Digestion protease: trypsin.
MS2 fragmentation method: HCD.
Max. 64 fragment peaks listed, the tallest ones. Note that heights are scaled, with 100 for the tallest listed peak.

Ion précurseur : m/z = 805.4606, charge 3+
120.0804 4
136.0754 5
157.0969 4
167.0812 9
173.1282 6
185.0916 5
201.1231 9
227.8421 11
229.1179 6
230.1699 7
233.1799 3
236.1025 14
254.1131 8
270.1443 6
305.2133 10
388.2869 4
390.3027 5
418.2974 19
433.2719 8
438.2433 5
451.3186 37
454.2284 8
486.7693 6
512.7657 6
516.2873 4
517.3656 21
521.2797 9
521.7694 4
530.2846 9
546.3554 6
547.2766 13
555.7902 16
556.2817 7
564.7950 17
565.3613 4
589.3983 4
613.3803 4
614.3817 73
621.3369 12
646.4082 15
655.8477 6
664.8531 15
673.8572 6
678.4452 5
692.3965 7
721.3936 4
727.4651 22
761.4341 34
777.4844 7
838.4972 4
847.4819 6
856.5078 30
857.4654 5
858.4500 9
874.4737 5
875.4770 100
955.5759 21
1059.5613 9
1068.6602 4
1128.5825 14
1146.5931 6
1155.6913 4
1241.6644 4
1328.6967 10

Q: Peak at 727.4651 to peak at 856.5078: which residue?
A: The separation is 129.0427, consistent with glutamate (E) at residue mass 129.0426.

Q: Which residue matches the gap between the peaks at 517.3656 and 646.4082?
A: Difference 129.0426, in line with glutamate (E) (residue mass 129.0426).

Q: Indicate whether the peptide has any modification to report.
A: Yes. Modification list: a TMTpro tag on the N-terminus and a TMTpro tag on K16.

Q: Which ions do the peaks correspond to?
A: 451.3186 y1 | 614.3817 y2 | 727.4651 y3 | 856.5078 y4 | 955.5759 y5 | 1068.6602 y6 | 1155.6913 y7 | 418.2974 b1 | 517.3656 b2 | 646.4082 b3 | 761.4341 b4 | 875.4770 b5 | 1059.5613 b7 | 1146.5931 b8 | 838.4972 y4-H2O | 857.4654 b5-H2O | 858.4500 b5-NH3 | 1128.5825 b8-H2O | 1241.6644 b9-H2O | 1328.6967 b10-H2O | 390.3027 a1 | 847.4819 a5 | 157.0969 int. PS-CO | 167.0812 int. PS-H2O | 173.1282 int. SL-CO | 185.0916 int. PS | 201.1231 int. SL | 229.1179 int. VE | 136.0754 imm Y | 305.2133 tag ion

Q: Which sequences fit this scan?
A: [TMTpro]-LVEDNPSSLSLVEIYK[TMTpro]
Probability: 0.99

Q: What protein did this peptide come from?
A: Transformation/transcription domain-associated protein (TRRAP, Q9Y4A5), residues 3583 to 3598.

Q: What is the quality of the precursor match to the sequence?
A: The error is -0.1 ppm, given a calculated m/z of 805.4607.